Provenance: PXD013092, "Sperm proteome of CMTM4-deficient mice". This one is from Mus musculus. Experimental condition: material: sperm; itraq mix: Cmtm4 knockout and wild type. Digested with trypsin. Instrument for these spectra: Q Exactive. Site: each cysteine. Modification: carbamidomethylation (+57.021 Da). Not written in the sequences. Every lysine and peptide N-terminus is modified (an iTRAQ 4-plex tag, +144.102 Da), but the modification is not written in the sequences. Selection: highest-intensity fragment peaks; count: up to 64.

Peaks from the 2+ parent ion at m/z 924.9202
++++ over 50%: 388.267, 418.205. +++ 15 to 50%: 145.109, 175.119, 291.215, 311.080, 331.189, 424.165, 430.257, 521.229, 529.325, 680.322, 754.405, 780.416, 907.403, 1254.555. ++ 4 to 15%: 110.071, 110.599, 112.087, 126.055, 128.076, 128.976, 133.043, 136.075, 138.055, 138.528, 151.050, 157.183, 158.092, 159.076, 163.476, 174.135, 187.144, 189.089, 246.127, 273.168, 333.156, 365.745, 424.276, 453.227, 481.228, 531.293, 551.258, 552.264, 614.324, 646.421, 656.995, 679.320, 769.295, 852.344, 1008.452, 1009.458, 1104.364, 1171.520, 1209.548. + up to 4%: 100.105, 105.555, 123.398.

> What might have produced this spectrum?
{"GTDIM[Oxidation]YTGTLDCWR": "99%"}

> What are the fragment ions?
418.205: b3 | 175.119: y1 | 145.109: whole tag | 521.229: y3 | 907.403: y7 | 1254.555: y10-64 | 133.043: imm. C(cam) | 531.293: b4 | 1171.520: y9 | 158.092: y1-17 | 1009.458: y8 M+1 | 614.324: b5-64 | 136.075: imm. Y | 1008.452: y8 | 174.135: a1 | 112.087: imm. R-17

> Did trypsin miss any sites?
Missed cleavages: none.